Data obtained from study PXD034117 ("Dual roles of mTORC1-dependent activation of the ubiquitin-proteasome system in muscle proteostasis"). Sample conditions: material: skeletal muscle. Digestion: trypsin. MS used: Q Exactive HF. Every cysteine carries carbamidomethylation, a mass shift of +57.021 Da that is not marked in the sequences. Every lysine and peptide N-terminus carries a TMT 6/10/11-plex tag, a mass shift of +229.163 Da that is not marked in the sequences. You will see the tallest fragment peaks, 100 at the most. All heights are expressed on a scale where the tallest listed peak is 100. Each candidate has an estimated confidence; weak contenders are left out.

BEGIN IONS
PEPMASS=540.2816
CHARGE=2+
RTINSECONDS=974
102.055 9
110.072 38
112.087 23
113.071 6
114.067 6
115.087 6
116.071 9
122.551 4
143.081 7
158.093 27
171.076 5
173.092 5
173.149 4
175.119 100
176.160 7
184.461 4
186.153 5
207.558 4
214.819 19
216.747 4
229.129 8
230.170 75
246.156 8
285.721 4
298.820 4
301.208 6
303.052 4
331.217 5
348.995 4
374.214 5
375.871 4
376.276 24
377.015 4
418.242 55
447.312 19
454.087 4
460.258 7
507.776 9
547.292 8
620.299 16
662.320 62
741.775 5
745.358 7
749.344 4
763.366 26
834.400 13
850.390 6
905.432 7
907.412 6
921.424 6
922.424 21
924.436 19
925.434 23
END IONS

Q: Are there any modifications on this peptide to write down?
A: No.

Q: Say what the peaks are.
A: 175.119 = y1; 246.156 = y2; 418.242 = y4; 620.299 = y6; 749.344 = y7; 331.217 = b1; 460.258 = b2; 547.292 = b3; 662.320 = b4; 763.366 = b5; 834.400 = b6; 905.432 = b7; 158.093 = y1-NH3; 229.129 = y2-NH3; 745.358 = b5-H2O; 115.087 = internal AA-CO; 143.081 = internal AA; 173.092 = internal TA; 102.055 = imm(E); 112.087 = imm(R-NH3); 230.170 = whole tag

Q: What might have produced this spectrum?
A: TESDTAAR
Estimated probability: 99%
Not ruled out: n/a

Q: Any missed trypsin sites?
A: The peptide contains none.